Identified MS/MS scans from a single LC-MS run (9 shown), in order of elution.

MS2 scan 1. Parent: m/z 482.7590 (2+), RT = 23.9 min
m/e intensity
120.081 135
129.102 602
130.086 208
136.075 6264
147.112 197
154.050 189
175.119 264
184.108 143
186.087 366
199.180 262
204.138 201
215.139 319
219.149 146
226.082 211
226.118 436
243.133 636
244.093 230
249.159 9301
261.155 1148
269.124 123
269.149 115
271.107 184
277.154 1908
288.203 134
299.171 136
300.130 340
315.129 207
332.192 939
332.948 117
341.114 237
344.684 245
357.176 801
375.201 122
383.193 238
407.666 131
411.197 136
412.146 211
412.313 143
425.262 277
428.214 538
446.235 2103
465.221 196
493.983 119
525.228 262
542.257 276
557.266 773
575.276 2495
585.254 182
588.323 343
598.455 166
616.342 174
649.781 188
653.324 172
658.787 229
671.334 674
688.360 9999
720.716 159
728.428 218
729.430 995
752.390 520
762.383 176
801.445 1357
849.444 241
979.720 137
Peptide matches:
#1 YIIENANK - 99%
Explained peaks: y6 = 688.360 | a2 = 249.159 | Y immonium = 136.075 | y5 = 575.276 | y4 = 446.235 | b2 = 277.154 | y7 = 801.445 | y2 = 261.155 | y3 = 332.192 | internal IEN = 357.176 | y5-18 = 557.266 | y6-17 = 671.334 | internal IE = 243.133 | y1-18 = 129.102 | internal IENA = 428.214 | internal NA = 186.087 | internal NAN = 300.130 | internal IE-28 = 215.139 | y6^2 = 344.684 | internal EN = 244.093 | internal EN-18 = 226.082 | y1-17 = 130.086 | internal ENA = 315.129 | y1 = 147.112

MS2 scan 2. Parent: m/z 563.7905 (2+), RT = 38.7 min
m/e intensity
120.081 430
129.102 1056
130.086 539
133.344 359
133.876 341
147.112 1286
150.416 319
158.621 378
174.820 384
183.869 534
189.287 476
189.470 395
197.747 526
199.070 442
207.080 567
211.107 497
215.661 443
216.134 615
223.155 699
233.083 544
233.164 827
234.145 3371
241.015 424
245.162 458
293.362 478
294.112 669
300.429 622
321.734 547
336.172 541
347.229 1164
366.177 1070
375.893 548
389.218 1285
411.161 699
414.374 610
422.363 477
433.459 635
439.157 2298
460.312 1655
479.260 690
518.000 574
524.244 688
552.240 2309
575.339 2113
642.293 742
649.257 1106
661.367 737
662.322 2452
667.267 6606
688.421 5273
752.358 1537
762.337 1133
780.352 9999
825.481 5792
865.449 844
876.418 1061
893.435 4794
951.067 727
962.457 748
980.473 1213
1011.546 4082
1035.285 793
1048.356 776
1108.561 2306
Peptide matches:
#1 DGEHLDLLSK - 99%
Explained peaks: b7 = 780.352 | b6 = 667.267 | y7 = 825.481 | y6 = 688.421 | b8 = 893.435 | y9 = 1011.546 | y2 = 234.145 | b5 = 552.240 | b4 = 439.157 | y5 = 575.339 | y4 = 460.312 | a7 = 752.358 | y1 = 147.112 | b9 = 980.473 | y3 = 347.229 | b7-18 = 762.337 | b6-18 = 649.257 | internal HLD = 366.177 | y1-18 = 129.102 | b9-18 = 962.457 | a4 = 411.161 | internal HLDL = 479.260 | a5 = 524.244 | y2-18 = 216.134 | y1-17 = 130.086

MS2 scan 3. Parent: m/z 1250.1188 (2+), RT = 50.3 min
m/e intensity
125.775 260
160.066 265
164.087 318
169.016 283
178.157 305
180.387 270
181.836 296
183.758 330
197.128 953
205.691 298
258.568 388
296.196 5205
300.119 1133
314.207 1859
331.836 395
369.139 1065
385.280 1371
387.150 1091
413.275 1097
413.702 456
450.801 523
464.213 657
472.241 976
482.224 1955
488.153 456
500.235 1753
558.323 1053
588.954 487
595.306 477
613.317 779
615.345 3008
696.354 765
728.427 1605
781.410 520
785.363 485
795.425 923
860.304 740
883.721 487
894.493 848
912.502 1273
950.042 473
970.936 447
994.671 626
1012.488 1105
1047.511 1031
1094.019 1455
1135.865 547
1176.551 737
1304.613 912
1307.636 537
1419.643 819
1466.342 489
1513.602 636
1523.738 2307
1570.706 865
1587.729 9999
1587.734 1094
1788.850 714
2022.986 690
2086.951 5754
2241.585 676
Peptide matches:
#1 ITVVPSDSIPADQEGM(ox)DIGPNTVK - 90%
Explained peaks: y20 = 2086.951 | b3-18 = 296.196 | y6 = 615.345 | y15-64 = 1523.738 | b3 = 314.207 | internal PSDSI = 500.235 | y7 = 728.427 | a4 = 385.280 | b9 = 912.502 | internal PSD = 300.119 | b4 = 413.275 | y15 = 1587.734 | internal PSDS = 387.150 | y5 = 558.323 | y10 = 1047.511 | b2-18 = 197.128 | y12 = 1304.613 | y15-17 = 1570.706 | b9-18 = 894.493 | y13 = 1419.643 | y11 = 1176.551 | b8-18 = 781.410 | y15-18^2 = 785.363

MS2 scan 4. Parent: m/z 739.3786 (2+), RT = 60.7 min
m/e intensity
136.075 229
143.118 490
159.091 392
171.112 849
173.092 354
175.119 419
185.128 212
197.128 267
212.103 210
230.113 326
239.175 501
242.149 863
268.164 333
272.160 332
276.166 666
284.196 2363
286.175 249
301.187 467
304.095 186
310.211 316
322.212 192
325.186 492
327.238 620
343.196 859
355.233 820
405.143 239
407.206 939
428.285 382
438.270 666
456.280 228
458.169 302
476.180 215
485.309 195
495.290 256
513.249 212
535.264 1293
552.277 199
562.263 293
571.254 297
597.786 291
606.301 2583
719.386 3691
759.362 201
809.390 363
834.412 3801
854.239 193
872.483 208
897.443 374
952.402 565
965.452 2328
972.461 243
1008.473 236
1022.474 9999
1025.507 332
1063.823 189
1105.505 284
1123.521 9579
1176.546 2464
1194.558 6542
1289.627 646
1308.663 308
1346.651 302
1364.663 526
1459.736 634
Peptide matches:
#1 LGIATGMDLAQMTR - 99%
Explained peaks: y9 = 1022.474 | y10 = 1123.521 | y11 = 1194.558 | y7 = 834.412 | y6 = 719.386 | y5 = 606.301 | y11-18 = 1176.546 | b3 = 284.196 | y8 = 965.452 | y4 = 535.264 | y3 = 407.206 | internal GIA = 242.149 | internal GIAT = 343.196 | b2 = 171.112 | b4 = 355.233 | b5-18 = 438.270 | y2 = 276.166 | y12-18 = 1289.627 | a4 = 327.238 | y13 = 1364.663 | a2 = 143.118 | y1 = 175.119 | a5 = 428.285 | internal AT = 173.092 | internal IAT-18 = 268.164 | internal ATG = 230.113 | y13-18 = 1346.651 | y10^2 = 562.263 | y11^2 = 597.786 | y10-18 = 1105.505 | b6-18 = 495.290 | internal IAT = 286.175 | internal TGMD = 405.143 | b5 = 456.280 | internal IA = 185.128 | internal ATG-18 = 212.103 | b8 = 759.362 | internal GMD = 304.095
Probably mixed in: SKEEYEWLQQSTFNFPGK (3+, m/z 740.02): y3 = 301.187 | y8 = 897.443 | b7 = 952.402 | y9 = 1025.507

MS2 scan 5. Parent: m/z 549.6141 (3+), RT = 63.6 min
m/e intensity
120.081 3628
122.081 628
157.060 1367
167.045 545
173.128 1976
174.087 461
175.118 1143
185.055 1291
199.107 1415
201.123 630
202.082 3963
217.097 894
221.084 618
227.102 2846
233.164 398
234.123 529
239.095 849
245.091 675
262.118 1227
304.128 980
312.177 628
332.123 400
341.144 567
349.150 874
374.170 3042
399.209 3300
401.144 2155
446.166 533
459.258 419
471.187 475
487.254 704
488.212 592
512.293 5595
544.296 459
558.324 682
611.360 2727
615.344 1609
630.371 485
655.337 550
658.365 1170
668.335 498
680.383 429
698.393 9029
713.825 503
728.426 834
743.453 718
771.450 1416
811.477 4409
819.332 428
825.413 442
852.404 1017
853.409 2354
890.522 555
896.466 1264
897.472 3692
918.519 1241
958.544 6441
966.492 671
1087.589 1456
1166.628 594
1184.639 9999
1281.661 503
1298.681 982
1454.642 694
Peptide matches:
#1 SNFNPEFLSVLSHR - 99%
Explained peaks: y10 = 1184.639 | y6 = 698.393 | y8 = 958.544 | y4 = 512.293 | y7 = 811.477 | b2 = 202.082 | F immonium = 120.081 | y3 = 399.209 | internal PEF = 374.170 | internal PE = 227.102 | y5 = 611.360 | internal LS-28 = 173.128 | y9 = 1087.589 | internal PE-28 = 199.107 | b2-17 = 185.055 | internal NF = 262.118 | y1 = 175.118 | y11 = 1298.681 | b3 = 349.150 | internal PEFL = 487.254 | internal LS = 201.123 | y2 = 312.177 | y10-18 = 1166.628 | internal FNPE = 488.212 | internal NPE = 341.144 | b4-17 = 446.166 | internal NF-28 = 234.123 | y11-17 = 1281.661 | a2 = 174.087 | y9^2 = 544.296 | y6-18 = 680.383 | b7-17 = 819.332 | b3-17 = 332.123
Probably mixed in: RPIGSFIFLGPTGVGK (3+, m/z 549.32): y6 = 558.324 | y7 = 615.344 | b6 = 658.365 | y8 = 728.426 | b7 = 771.450 | b8 = 918.519

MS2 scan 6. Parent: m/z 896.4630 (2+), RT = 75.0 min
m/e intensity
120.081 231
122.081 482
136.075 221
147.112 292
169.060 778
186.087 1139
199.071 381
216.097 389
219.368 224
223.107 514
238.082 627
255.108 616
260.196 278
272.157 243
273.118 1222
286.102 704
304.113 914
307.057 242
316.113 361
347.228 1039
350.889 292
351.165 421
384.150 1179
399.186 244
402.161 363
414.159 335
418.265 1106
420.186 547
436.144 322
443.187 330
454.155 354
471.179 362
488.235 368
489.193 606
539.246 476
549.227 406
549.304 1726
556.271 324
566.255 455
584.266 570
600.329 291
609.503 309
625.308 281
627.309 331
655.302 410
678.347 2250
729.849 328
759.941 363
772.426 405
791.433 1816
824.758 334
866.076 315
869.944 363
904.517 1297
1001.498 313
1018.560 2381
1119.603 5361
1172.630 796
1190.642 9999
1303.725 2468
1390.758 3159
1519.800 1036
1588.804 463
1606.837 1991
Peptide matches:
#1 GQSESIATNLIEMASLK - 99%
Explained peaks: y11 = 1190.642 | y10 = 1119.603 | y13 = 1390.758 | y12 = 1303.725 | y9 = 1018.560 | y6 = 678.347 | y15 = 1606.837 | y7 = 791.433 | y5 = 549.304 | y8 = 904.517 | b3 = 273.118 | b4-18 = 384.150 | b2 = 186.087 | y4 = 418.265 | y3 = 347.228 | y14 = 1519.800 | internal SES = 304.113 | y11-18 = 1172.630 | b2-17 = 169.060 | internal SES-18 = 286.102 | b3-18 = 255.108 | b5 = 489.193 | b6-18 = 584.266 | b7-18 = 655.302 | internal QS = 216.097 | b4 = 402.161 | b5-18 = 471.179 | y1 = 147.112 | y2 = 260.196

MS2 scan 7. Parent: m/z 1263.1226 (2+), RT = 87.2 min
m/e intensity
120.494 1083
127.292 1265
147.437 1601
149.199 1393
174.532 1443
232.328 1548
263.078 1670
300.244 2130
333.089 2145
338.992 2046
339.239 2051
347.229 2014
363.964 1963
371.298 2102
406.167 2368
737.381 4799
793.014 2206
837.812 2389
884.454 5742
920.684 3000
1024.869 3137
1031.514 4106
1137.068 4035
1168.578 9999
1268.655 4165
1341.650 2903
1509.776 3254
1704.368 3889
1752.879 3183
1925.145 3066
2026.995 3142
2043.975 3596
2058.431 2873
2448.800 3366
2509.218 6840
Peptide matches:
#1 GPVIDYENQELVHFFFNELSK - 90%
Explained peaks: y9 = 1168.578 | y7 = 884.454 | y6 = 737.381 | y8 = 1031.514 | y16 = 2043.975 | y12 = 1509.776 | y3 = 347.229

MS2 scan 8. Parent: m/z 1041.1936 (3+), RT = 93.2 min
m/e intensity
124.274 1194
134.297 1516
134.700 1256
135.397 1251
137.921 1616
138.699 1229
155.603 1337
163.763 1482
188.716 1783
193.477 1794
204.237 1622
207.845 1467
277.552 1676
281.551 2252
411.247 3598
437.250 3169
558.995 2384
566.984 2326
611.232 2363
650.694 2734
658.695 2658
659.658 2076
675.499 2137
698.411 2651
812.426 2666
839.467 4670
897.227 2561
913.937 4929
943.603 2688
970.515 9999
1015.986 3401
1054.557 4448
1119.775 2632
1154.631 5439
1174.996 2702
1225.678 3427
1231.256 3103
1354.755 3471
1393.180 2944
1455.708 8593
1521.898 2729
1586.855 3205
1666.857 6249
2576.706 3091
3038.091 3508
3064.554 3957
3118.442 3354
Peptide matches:
#1 HSLVLFDELGAGTDPSEGAALAMSILDHVR - 90%
Explained peaks: y8 = 970.515 | b14 = 1455.708 | y16 = 1666.857 | y10 = 1154.631 | y7 = 839.467 | b9 = 1054.557 | y3 = 411.247 | y11 = 1225.678 | b4 = 437.250 | b7 = 812.426

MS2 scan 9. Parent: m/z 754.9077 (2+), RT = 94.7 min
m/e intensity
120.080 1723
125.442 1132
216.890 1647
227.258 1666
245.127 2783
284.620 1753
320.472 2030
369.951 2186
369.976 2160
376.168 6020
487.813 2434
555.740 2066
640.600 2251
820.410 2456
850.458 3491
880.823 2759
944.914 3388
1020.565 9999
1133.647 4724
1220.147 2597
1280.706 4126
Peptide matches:
#1 MPFIGLQWIFTR - 90%
Explained peaks: y8 = 1020.565 | b3 = 376.168 | y9 = 1133.647 | y10 = 1280.706 | y6 = 850.458 | internal PF = 245.127 | F immonium = 120.080

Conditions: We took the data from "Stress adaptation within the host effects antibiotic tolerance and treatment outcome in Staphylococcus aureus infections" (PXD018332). Organism(s): Staphylococcus aureus. Recorded for this sample: extract: insoluble protein fraction, trypsin digest. Protease used: trypsin. Source instrument: Q Exactive.